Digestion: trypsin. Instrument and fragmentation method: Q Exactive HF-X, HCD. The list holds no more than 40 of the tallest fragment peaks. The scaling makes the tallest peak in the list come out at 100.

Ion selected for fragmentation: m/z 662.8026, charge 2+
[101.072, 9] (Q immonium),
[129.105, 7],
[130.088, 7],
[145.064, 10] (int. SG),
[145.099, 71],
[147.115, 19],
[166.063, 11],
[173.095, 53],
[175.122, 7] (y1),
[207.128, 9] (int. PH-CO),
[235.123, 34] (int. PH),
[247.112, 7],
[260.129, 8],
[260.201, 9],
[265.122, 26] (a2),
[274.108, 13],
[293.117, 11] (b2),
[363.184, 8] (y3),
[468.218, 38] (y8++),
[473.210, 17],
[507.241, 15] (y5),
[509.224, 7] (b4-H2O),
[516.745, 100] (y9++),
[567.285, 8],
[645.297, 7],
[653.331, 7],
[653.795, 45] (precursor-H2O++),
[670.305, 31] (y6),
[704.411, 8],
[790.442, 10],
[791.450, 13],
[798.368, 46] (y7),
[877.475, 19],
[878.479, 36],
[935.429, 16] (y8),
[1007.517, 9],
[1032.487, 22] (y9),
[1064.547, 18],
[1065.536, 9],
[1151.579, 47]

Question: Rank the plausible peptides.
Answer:
  EYPHQYSGGMR (0.99)

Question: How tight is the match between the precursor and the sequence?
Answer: Theoretical m/z 662.7906; mass error +18.1 ppm.

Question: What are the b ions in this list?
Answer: b2.

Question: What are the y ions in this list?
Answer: y1, y3, y5, y6, y7, y8 and y9.